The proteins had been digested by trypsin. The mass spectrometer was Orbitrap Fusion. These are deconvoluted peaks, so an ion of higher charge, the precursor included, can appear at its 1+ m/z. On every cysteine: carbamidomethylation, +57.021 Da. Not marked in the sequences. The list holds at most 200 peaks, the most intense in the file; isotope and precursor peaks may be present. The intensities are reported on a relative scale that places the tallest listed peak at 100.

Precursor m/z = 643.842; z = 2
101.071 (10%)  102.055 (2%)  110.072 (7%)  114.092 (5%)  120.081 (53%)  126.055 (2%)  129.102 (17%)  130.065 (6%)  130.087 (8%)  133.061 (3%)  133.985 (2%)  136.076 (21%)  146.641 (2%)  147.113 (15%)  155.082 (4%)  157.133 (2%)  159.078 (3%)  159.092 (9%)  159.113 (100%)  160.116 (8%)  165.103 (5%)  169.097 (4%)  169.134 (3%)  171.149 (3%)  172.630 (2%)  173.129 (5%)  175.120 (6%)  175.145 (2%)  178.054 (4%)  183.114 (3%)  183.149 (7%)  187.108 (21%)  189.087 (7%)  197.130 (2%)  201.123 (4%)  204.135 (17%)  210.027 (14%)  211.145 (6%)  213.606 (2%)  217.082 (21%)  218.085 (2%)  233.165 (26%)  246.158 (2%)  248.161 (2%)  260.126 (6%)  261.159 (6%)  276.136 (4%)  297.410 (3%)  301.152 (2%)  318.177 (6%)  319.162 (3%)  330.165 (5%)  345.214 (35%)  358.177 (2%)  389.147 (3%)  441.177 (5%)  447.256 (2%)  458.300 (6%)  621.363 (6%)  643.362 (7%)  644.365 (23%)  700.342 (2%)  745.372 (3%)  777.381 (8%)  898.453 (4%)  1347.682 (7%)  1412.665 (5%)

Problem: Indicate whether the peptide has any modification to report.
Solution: No modifications to list.

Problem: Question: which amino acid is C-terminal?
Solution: Lysine, written K.

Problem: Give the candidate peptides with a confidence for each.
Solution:
#1 LFQNYYLPTK | 0.99

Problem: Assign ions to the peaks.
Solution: 147.11 y1 | 248.16 y2 | 345.21 y3 | 458.30 y4 | 621.36 y5 | 261.16 b2 | 129.10 y1-H2O | 130.09 y1-NH3 | 233.17 a2 | 441.18 NYY internal | 101.07 Imm-Q | 120.08 Imm-F | 136.08 Imm-Y

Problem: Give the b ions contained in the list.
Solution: b2.